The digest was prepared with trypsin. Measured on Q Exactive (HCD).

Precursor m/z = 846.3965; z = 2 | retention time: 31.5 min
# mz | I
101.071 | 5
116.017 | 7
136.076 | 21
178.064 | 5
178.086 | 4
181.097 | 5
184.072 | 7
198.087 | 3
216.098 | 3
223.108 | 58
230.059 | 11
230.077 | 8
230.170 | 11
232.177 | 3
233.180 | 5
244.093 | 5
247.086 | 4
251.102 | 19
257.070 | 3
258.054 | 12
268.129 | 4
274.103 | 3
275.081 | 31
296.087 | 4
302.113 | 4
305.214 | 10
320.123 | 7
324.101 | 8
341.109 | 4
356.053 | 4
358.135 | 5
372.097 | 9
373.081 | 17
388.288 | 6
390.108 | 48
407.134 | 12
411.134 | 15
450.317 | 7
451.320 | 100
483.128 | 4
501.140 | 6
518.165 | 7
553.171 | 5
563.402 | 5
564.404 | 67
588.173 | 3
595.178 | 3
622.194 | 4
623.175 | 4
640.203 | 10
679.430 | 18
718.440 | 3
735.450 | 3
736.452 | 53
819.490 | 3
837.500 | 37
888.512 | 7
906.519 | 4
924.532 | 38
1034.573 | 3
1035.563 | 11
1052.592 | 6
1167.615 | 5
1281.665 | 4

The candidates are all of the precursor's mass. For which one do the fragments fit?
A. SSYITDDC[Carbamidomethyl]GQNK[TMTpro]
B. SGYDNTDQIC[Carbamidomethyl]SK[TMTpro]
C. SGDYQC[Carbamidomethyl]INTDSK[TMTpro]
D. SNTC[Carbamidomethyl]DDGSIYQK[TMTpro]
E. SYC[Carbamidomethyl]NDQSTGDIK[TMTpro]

E

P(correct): 99%
Explained peaks: imm. Q at 101.07; imm. Y at 136.08; internal-QS-H2O at 198.09; internal-QS at 216.10; a2 at 223.11; internal-ND at 230.08; internal-DQ at 244.09; internal-C[Carbamidomethyl]N-CO at 247.09; b2 at 251.10; internal-TGD at 274.10; internal-C[Carbamidomethyl]N at 275.08; whole tag at 305.21; internal-YC[Carbamidomethyl] at 324.10; internal-NDQ at 358.14; internal-C[Carbamidomethyl]ND at 390.11; b3 at 411.13; y1 at 451.32; internal-C[Carbamidomethyl]NDQ at 518.17; internal-YC[Carbamidomethyl]ND at 553.17; y2 at 564.40; b5-H2O at 622.19; b5-NH3 at 623.18; b5 at 640.20; y3 at 679.43; y4-H2O at 718.44; y4 at 736.45; y5-H2O at 819.49; y5 at 837.50; y6-H2O at 906.52; y6 at 924.53; y7-H2O at 1034.57; y7-NH3 at 1035.56; y7 at 1052.59; y8 at 1167.62; y9 at 1281.67